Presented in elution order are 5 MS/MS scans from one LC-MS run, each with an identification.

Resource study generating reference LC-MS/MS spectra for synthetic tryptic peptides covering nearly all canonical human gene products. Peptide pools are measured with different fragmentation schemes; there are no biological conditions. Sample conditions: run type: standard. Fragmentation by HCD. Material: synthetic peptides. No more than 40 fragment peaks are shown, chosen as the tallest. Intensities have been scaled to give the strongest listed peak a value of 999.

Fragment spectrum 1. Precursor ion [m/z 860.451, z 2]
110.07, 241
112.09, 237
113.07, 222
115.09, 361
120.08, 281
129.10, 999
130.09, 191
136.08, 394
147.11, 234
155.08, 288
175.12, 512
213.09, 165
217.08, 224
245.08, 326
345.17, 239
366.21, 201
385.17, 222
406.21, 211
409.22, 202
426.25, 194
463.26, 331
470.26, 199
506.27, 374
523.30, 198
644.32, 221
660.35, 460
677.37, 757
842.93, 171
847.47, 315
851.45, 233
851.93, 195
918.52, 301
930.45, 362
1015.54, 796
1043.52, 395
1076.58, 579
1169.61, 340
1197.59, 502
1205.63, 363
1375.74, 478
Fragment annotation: 175.12 is y1, 426.25 is y4, 523.30 is y5, 677.37 is y7, 847.47 is y9, 918.52 is y10, 1076.58 is y12, 1205.63 is y13, 1375.74 is y15, 345.17 is b3, 644.32 is b6, 930.45 is b10, 1043.52 is b11, 1197.59 is b13, 409.22 is y4-NH3, 506.27 is y5-NH3, 660.35 is y7-NH3, 385.17 is b4-NH3, 1015.54 is a11, 1169.61 is a13, 851.45 is precursor-H2O²⁺, 851.93 is precursor-NH3²⁺, 155.08 is internal-PG, 406.21 is internal-PGPPG, 112.09 is immonium R-NH3
Sequences that fit: {"GMRGLEGTAGLPGPPGPR": "99%"}

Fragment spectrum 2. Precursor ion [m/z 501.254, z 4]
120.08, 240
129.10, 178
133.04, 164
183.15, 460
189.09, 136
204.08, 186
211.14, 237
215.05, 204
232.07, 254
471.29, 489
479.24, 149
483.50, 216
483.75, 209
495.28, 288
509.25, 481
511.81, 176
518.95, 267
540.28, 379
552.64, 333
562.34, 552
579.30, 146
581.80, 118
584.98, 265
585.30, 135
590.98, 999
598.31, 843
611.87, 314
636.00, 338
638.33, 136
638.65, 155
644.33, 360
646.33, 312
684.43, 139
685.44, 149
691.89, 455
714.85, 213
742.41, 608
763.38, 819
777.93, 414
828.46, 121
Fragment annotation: 511.81 is y9²⁺, 562.34 is y10²⁺, 611.87 is y11²⁺, 691.89 is y12²⁺, 742.41 is y13²⁺, 495.28 is y13³⁺, 777.93 is y14²⁺, 518.95 is y14³⁺, 828.46 is y15²⁺, 552.64 is y15³⁺, 590.98 is y16³⁺, 644.33 is y17³⁺, 483.50 is y17⁴⁺, 232.07 is b2, 471.29 is y4-NH3, 204.08 is a2, 133.04 is immonium C(cam), 483.75 is y17⁴⁺ iso1
Sequences that fit: {"AC[+57.0215]DTATC[+57.0215]VTHRLAGLLSR": "99%"}

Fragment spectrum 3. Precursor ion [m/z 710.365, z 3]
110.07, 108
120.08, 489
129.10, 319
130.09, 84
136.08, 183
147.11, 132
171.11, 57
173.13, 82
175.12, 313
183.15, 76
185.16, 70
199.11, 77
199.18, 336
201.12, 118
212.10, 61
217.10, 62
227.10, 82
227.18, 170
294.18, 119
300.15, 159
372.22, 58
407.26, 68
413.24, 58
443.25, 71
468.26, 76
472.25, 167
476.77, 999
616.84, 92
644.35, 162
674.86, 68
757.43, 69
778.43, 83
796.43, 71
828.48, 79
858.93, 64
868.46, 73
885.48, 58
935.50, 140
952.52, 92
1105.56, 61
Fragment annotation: 175.12 is y1, 472.25 is y4, 476.77 is y8²⁺, 858.93 is y14²⁺, 227.18 is b2, 413.24 is b4, 935.50 is y8-NH3, 468.26 is y8-NH3²⁺, 199.18 is a2, 212.10 is internal-PN, 300.15 is internal-LAD, 136.08 is immonium Y
Sequences that fit: {"LLADLMQNYDPNLRPAER": "90%"}

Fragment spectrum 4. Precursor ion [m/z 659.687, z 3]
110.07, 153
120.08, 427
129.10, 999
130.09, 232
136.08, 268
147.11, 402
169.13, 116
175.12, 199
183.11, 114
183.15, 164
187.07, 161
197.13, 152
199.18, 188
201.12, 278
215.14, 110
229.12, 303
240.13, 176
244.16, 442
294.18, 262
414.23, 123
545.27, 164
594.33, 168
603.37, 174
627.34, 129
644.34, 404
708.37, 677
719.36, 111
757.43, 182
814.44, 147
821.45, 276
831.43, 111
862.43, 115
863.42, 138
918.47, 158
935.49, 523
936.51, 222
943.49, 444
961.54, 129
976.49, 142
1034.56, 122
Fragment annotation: 147.11 is y1, 294.18 is y2, 197.13 is y3²⁺, 594.33 is y5, 708.37 is y6, 821.45 is y7, 935.49 is y8, 1034.56 is y9, 414.23 is b4, 545.27 is b5, 644.34 is b6, 757.43 is b7, 943.49 is b9, 129.10 is y1-H2O, 130.09 is y1-NH3, 918.47 is y8-NH3, 187.07 is internal-GE, 201.12 is internal-EV-CO, 229.12 is internal-EV, 120.08 is immonium F
Sequences that fit: {"GKEVMVLGEVNINNSVFK": "99%"}

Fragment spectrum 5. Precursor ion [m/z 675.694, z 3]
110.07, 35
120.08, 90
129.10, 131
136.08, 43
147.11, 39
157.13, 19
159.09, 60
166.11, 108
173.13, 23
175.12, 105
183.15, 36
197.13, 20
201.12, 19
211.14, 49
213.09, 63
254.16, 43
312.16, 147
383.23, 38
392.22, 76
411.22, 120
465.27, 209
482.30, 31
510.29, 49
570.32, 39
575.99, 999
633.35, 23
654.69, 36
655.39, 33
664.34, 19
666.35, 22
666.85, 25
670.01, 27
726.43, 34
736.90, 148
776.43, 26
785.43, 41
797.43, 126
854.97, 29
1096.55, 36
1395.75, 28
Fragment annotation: 175.12 is y1, 166.11 is y2²⁺, 465.27 is y7²⁺, 736.90 is y12²⁺, 575.99 is y14³⁺, 655.39 is y5-NH3, 726.43 is y6-NH3, 854.97 is y14-NH3²⁺, 670.01 is precursor-NH3³⁺, 120.08 is immonium F, 159.09 is immonium W
Sequences that fit: {"SPDPRPFLADWALVERR": "90%"}